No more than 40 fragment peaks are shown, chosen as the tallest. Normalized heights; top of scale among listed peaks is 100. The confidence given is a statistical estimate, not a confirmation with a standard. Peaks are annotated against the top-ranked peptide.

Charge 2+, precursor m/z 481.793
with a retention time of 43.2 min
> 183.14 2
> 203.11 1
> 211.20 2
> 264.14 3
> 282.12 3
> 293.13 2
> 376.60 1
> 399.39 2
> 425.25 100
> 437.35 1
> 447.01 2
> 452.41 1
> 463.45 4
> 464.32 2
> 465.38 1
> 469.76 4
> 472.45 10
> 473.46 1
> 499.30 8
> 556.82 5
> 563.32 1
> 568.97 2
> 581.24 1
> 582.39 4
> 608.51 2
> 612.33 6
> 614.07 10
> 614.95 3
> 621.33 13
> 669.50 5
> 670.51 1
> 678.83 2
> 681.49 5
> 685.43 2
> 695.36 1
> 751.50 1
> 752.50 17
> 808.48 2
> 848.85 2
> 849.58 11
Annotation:
| m/z | ion |
|---|---|
| 582.39 | y5 |
| 752.50 | y7 +AV |
| 849.58 | y8 +P |
| 425.25 | y8²⁺ |
| 211.20 | b2 +IP |
| 282.12 | b3 +A |
| 808.48 | b8 |
| 264.14 | b3-H2O |
| 621.33 | b6-NH3 |
First choice: IPAVQEAVK[Label:13C(6)15N(2)]
P(correct): 99%
Competing matches: none found
Modified residues: a heavy SILAC label on K9
Chemical formula: C37[13C]6H75N9[15N]2O13
Explained intensity: 63%
Bond coverage: 5 of 8
Measured neutral mass: 961.571 Da
Order not fixed by the main ion series: Q5-V8

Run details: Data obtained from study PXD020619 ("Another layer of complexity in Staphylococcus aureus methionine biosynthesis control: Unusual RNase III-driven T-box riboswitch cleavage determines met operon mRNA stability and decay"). The sample derives from Staphylococcus aureus subsp. aureus str. Newman. Proteins were subjected to digestion with trypsin. These are CID spectra. Fragment tolerance: 0.5 m/z.